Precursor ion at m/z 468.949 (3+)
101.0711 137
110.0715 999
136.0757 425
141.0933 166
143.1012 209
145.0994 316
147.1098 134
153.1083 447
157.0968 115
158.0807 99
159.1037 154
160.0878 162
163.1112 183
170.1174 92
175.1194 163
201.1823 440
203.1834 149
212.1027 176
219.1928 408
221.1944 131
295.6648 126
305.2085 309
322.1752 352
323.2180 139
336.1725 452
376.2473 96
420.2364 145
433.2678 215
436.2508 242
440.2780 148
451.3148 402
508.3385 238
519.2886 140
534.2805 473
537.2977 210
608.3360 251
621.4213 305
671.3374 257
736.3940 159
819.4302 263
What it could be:
* [iTRAQ8plex]-DNHILGK[iTRAQ8plex]	0.70
* [iTRAQ8plex]-DNHLLGK[iTRAQ8plex]	0.25
The sequence fits with Ile and with Leu.
Observed mass: 1403.825 Da
Annotated peaks under the best match: 451.31 is y1 | 508.34 is y2 | 621.42 is y3 | 420.24 is b1 | 534.28 is b2 | 671.34 is b3 | 336.17 is b3(2+) | 110.07 is imm(H) | 305.21 is cleaved tag

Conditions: Material from Penaeus vannamei was analysed. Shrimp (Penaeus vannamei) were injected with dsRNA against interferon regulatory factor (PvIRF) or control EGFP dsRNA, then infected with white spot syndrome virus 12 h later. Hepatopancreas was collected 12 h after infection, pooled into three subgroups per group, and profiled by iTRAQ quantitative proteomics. Digestion enzyme: trypsin. Spectra were acquired on Q Exactive HF.